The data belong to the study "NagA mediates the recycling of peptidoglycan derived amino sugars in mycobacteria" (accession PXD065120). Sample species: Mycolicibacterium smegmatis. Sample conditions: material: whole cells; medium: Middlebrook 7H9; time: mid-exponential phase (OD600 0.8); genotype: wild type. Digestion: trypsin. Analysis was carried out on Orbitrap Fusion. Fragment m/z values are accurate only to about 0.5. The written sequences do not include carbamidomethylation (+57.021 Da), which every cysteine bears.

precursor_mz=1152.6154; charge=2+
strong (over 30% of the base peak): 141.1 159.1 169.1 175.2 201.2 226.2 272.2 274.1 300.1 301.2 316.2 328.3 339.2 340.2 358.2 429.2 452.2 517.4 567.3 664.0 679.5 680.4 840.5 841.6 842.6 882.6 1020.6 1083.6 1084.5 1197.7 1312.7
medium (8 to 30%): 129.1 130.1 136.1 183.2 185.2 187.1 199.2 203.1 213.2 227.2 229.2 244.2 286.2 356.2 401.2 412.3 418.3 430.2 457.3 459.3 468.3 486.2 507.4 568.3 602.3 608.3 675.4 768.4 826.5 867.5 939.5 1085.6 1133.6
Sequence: LWELPAGLLDLGGEPPEVTAAR
Chance of being right: 0.90
Runners-up: none found
Molecular formula: C105H166N26O32; Theoretical neutral mass: 2303.2161 Da; Matched intensity: 26%; Bonds covered: 7 of 21; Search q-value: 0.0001; Protein match: NTP pyrophosphohydrolase including oxidative damage repair enzymes (MSMEI_3655, I7G3I3); Species: Mycolicibacterium smegmatis; Neutral mass: 2303.216 Da
Peak identities: 159.1 = imm. W, 175.2 = y1, 229.2 = y2-NH3, 272.2 = a2, 300.1 = b2, 401.2 = a3 or y4-NH3, 418.3 = y4, 429.2 = b3, 430.2 = b3 isotope, 517.4 = y5, 840.5 = y8, 1083.6 = y11